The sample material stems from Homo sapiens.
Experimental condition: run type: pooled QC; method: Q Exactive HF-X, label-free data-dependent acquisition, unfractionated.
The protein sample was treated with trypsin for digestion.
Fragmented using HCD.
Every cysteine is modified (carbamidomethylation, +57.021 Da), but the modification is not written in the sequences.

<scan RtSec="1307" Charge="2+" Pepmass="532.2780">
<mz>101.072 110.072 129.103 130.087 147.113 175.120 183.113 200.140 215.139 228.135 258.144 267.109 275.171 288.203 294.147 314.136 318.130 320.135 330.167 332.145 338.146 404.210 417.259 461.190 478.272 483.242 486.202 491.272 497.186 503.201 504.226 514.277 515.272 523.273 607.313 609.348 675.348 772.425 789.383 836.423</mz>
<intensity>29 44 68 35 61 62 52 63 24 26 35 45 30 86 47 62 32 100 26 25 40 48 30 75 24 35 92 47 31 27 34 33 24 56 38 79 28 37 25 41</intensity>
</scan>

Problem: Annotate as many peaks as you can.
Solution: {"a1": 101.072, "y1-H2O": 129.103, "y1-NH3": 130.087, "y1": 147.113, "a2": 200.140, "b2": 228.135, "y2": 294.147, "y4": 478.272, "parent-H2O²⁺": 523.273, "y5": 607.313, "y7-CH4SO": 772.425, "y7": 836.423}

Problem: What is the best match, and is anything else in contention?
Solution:
- QVTQEAIM(+15.99)K (0.99)

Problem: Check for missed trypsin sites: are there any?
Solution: No.

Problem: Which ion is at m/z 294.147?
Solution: mz=294.147; ion=y2; description=the last 2 residues (MK), charge 1+

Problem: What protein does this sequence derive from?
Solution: Isoform 3 of Titin (TTN, Q8WZ42-3), residues 549 to 557.